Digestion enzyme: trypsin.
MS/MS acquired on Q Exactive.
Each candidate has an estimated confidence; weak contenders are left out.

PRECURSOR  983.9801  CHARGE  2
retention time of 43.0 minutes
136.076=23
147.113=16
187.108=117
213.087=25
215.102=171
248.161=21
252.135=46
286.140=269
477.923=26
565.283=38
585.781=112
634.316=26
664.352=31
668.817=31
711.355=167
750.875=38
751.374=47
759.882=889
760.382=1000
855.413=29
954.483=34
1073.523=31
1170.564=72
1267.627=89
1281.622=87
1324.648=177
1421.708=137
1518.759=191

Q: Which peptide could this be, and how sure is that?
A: DVAYPPGPPSNAHVTDTTK [0.99]

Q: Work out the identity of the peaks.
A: Imm-Y = 136.076, y1 = 147.113, a2 = 187.108, b2 = 215.102, y2 = 248.161, internal PPG = 252.135, b3 = 286.140, y5 = 565.283, y12^2 = 634.316, y6 = 664.352, y14^2 = 711.355, y15-H2O^2 = 750.875, y15-NH3^2 = 751.374, y15^2 = 759.882, y15^2 13C = 760.382, y8-NH3 = 855.413, y10 = 1073.523, y12 = 1267.627, y13 = 1324.648, y14 = 1421.708, y15 = 1518.759